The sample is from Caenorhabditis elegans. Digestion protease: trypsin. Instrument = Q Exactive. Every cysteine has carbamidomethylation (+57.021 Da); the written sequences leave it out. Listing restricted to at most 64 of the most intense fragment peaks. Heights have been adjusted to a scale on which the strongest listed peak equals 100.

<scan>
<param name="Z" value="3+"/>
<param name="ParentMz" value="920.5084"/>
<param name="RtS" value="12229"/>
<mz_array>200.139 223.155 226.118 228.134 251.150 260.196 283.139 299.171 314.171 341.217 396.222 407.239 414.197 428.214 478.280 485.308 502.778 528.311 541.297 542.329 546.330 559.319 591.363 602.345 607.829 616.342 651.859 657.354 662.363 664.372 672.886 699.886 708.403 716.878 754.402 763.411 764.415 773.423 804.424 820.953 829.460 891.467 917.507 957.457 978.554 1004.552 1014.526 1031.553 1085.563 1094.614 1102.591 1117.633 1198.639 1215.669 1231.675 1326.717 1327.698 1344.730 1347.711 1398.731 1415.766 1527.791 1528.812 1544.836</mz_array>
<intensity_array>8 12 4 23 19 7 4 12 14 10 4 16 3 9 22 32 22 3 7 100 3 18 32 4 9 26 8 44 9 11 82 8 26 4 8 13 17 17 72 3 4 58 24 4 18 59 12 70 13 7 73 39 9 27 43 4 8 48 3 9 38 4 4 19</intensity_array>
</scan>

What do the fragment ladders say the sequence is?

Precursor neutral mass is 2758.503 Da (m/z 920.5084, charge state 3+).

y ladder, read from the C-terminal end, beginning with water plus a proton (19.018):
y2 260.196: +241.178 = a gap that could be K + L/I
y4 485.308: +225.112 = a gap that could be P + Q
y5 542.329: +57.021 = G
y6 657.354: +115.025 = D
y7 804.424: +147.070 = F
y8 917.507: +113.083 = L/I
y9 1031.553: +114.046 = N
y10 1102.591: +71.038 = A
y11 1215.669: +113.078 = L/I
y12 1344.730: +129.061 = E
y13 1415.766: +71.036 = A
Last y ion to MH+: 1343.74 = residues not identified by this step

Take a proton (1.007) as the start and read the b series from the N-terminus:
b2 251.150: +250.143 = a gap that could be H + L/I
b ion 407.239: +156.089 = a gap that could be R, or G + V
b ion 478.280: +71.041 = A
b ion 591.363: +113.083 = L/I
b ion 763.411: +172.048 = a gap that could be D + G
b ion 891.467: +128.056 = Q
b ion 1004.552: +113.085 = L/I
b ion 1117.633: +113.081 = L/I
b ion 1231.675: +114.042 = N
b ion 1544.836: +313.161 = residues not identified by this step

Given the precursor mass, the b ion at 1231.675 and the y ion at 1415.766 break bonds that are 113.08 apart: L/I

These steps get as far as <gap 250.143><gap 156.089>AL<gap 172.048>QLLNLAELANLFDG<gap 225.112><gap 241.178>, leaving the gaps open. Mass does not tell L from I, so L stands for either.

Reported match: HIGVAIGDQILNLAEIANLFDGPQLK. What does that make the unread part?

The gap of 250.143 is HI, calculated 250.143.
The gap of 156.089 is GV, calculated 156.090.
The gap of 172.048 is GD, calculated 172.048.
The gap of 225.112 is PQ, calculated 225.111.
The gap of 241.178 is LK, calculated 241.179.
Whole peptide: calculated 2758.502 Da, measured 2758.503.

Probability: 0.99
Assignments: int LN-CO (200.139), a2 (223.155), int PQ (226.118), int LN (228.134), b2 (251.150), y2 (260.196), int GPQ (283.139), int NLA (299.171), int LAE (314.171), int ILN (341.217), int GPQL (396.222), b4 (407.239), int IGDQ (414.197), int NLAE (428.214), b5 (478.280), y4 (485.308), b10²⁺ (502.778), y5 (542.329), b11²⁺ (559.319), b6 (591.363), b12-NH3²⁺ (607.829), b12²⁺ (616.342), y6 (657.354), b13-NH3²⁺ (664.372), b13²⁺ (672.886), b14-NH3²⁺ (699.886), b14²⁺ (708.403), b8 (763.411), b15-NH3²⁺ (764.415), y7 (804.424), b16-NH3²⁺ (820.953), b16²⁺ (829.460), b9 (891.467), y8 (917.507), b19²⁺ (978.554), b10 (1004.552), y9-NH3 (1014.526), y9 (1031.553), y10-NH3 (1085.563), y10 (1102.591), b11 (1117.633), y11-NH3 (1198.639), y11 (1215.669), b12 (1231.675), y12-H2O (1326.717), y12-NH3 (1327.698), y12 (1344.730), y13-NH3 (1398.731), y13 (1415.766), b15 (1544.836)